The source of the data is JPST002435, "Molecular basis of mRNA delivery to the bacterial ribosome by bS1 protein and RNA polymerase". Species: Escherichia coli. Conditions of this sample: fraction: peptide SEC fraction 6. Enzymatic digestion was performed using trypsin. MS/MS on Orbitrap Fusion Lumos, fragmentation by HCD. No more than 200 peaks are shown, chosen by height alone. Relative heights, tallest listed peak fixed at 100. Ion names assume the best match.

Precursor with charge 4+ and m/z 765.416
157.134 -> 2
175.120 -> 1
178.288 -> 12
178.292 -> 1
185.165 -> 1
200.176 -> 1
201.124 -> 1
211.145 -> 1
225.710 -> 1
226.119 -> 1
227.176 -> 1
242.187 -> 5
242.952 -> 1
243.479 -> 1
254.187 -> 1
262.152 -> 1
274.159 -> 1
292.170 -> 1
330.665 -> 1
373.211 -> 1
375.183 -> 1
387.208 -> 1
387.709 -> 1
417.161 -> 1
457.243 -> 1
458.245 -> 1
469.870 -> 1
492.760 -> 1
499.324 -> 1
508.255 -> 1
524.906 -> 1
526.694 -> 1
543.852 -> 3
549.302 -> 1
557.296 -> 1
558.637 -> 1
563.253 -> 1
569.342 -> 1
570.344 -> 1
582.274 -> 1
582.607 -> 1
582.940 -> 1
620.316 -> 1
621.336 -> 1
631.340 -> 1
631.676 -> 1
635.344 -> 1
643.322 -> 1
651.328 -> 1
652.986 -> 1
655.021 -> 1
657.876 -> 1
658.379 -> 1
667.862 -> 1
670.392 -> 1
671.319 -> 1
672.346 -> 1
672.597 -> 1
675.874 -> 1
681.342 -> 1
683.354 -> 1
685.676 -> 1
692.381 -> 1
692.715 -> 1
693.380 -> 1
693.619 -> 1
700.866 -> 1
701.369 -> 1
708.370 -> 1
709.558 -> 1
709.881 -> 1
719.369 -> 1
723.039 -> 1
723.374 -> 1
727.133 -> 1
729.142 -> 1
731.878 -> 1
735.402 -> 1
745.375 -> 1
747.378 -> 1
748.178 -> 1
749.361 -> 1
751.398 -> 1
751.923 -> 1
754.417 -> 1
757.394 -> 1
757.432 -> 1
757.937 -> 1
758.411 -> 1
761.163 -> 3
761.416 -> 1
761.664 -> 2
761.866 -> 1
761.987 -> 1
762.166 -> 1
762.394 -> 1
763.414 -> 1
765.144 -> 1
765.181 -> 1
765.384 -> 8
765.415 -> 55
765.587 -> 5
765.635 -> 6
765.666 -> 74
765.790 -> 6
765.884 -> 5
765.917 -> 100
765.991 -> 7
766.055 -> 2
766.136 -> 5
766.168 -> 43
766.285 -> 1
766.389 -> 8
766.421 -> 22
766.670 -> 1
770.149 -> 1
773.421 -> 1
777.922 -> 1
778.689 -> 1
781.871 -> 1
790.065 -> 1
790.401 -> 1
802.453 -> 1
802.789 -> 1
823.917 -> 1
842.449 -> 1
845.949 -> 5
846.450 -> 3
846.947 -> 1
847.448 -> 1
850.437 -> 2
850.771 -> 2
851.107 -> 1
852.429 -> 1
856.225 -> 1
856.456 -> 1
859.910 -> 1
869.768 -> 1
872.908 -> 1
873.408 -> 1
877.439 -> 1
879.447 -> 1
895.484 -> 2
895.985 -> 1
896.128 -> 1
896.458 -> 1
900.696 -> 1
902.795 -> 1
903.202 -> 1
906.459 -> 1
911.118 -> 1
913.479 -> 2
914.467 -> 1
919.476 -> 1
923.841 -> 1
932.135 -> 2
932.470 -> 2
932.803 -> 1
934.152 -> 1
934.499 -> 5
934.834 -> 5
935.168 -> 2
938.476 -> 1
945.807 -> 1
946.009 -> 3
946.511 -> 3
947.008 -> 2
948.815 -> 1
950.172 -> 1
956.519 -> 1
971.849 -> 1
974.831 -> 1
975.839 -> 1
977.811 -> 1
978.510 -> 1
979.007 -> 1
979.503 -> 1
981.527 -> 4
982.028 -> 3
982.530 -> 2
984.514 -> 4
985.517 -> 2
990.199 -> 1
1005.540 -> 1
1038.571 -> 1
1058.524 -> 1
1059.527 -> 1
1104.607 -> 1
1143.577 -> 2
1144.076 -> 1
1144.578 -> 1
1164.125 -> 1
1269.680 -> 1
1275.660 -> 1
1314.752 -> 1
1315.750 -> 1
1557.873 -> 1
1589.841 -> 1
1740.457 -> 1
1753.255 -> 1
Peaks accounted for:
845.949  y15++
895.484  y16++
946.009  y17++
981.527  y18++
692.381  y19+++
569.342  b5+
670.392  b6+
856.456  b8+
913.479  b9+
457.243  b9++
984.514  b10+
492.760  b10++
549.302  b11++
1269.680  b13+
635.344  b13++
850.437  b25+++
896.128  b26+++
242.187  y2-H2O+
675.874  b14-H2O++
956.519  a10+
761.163  prec-NH3++++
765.415  prec++++
570.344  b5+ isotope
692.715  y19+++ isotope
761.416  prec-NH3++++ isotope
761.664  prec-NH3++++ 2nd isotope
765.666  prec++++ isotope
765.917  prec++++ 2nd isotope
846.450  y15++ isotope
846.947  y15++ 2nd isotope
847.448  y15++ 3rd isotope
850.771  b25+++ isotope
851.107  b25+++ 2nd isotope
895.985  y16++ isotope
896.458  b26+++ isotope
946.511  y17++ isotope
947.008  y17++ 2nd isotope
982.028  y18++ isotope
982.530  y18++ 2nd isotope
985.517  b10+ isotope
Putative peptide: RIEAVTGEGAIATVHADSDRLSEVAHLLK, 90%
Formula: C131H220N40O44
Calculated monoisotopic mass: 3057.6207 Da
Matched intensity: 53%
Bonds covered: 11 of 28
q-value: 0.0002
Protein match: Alanine--tRNA ligase (alaS, P00957)
Location: 694-722
Taxon: Escherichia coli
Measured neutral mass: 3057.635 Da
Residues the ladder does not order: R1-V5, G7-E8, H15-A25, L27-K29
Probably co-isolated: HKAGEHIGIC[Carbamidomethyl]SVC[Carbamidomethyl]SAHPLVIEAALAFDR, 4+, precursor 765.39. Ions: y1+ 175.120, y4+ 508.255, y5+ 621.336, y7+ 763.414, y9+ 1005.540, y10+ 1104.607, y12+ 1314.752